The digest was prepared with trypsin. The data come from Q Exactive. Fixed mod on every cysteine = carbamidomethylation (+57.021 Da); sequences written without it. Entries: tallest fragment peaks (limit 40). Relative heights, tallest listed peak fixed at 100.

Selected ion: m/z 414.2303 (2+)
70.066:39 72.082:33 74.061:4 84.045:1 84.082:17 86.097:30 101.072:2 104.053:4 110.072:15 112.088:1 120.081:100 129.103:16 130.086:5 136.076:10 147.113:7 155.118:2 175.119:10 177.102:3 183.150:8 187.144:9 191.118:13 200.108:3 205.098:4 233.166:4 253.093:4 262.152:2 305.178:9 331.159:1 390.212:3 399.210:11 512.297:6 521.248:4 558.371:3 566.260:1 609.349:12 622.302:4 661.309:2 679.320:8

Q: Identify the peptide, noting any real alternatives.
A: AFPLHSR, probability 0.99

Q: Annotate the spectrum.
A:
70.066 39 P immonium
72.082 33 none
74.061 4 none
84.045 1 none
84.082 17 none
86.097 30 L/I immonium
101.072 2 none
104.053 4 none
110.072 15 H immonium
112.088 1 R-NH3 immonium
120.081 100 F immonium
129.103 16 none
130.086 5 none
136.076 10 none
147.113 7 none
155.118 2 none
175.119 10 y1+
177.102 3 none
183.150 8 none
187.144 9 none
191.118 13 a2+
200.108 3 none
205.098 4 none
233.166 4 none
253.093 4 none
262.152 2 y2+
305.178 9 y5++
331.159 1 none
390.212 3 none
399.210 11 y3+
512.297 6 y4+
521.248 4 none
558.371 3 none
566.260 1 none
609.349 12 y5+
622.302 4 none
661.309 2 none
679.320 8 none
Likely also present: FGTMNTR/2 at m/z 413.70, with b2+ 205.098, y3+ 390.212, y4+ 521.248, y5+ 622.302, y6+ 679.320